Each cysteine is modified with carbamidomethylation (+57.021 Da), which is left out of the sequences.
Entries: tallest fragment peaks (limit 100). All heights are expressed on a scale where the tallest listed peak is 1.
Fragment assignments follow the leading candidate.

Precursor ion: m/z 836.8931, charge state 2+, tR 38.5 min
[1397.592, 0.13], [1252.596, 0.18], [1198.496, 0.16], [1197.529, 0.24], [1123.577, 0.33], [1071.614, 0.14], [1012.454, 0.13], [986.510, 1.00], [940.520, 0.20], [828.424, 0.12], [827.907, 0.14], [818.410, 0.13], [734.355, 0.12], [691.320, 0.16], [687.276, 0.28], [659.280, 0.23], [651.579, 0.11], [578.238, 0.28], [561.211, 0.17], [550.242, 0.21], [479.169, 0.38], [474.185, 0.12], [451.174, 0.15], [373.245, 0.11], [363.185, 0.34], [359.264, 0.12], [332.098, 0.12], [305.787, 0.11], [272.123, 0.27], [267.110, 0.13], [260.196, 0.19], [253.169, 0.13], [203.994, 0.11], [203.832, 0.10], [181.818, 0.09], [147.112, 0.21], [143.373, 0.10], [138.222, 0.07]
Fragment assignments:
147.112: y1+
267.110: internal EH
272.123: b3-H2O+
363.185: y3+
659.280: a6+
687.276: b6+
734.355: y13-NH3++
827.907: precursor-H2O++
986.510: y9+
1012.454: b9+
1123.577: y10+
1197.529: b11+
1252.596: y11+
Possible sequences:
- STTMEHPS(fo)LGQLSEK - 85%
PTMs: formylation on S8 | Chemical formula: C69H113N19O27S | Mass error: -3.4 ppm | Intensity explained: 49% | Bond coverage: 7 of 14 | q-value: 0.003 | Source protein: Integrin beta-8 (ITGB8, P26012) | Species: Homo sapiens | Residues the ladder does not order: S1-M4, P7-L9, G10-Q11, S13-E14

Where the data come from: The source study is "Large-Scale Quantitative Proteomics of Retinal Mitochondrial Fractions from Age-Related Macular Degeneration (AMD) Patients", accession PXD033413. The sample analysed here came from Homo sapiens. Conditions of this sample: material: retinal pigment epithelium, organelle-enriched fraction; clinical group: no AMD (Minnesota Grading System stage 1). Proteins were proteolysed with trypsin. Instrument used: Orbitrap Fusion Lumos.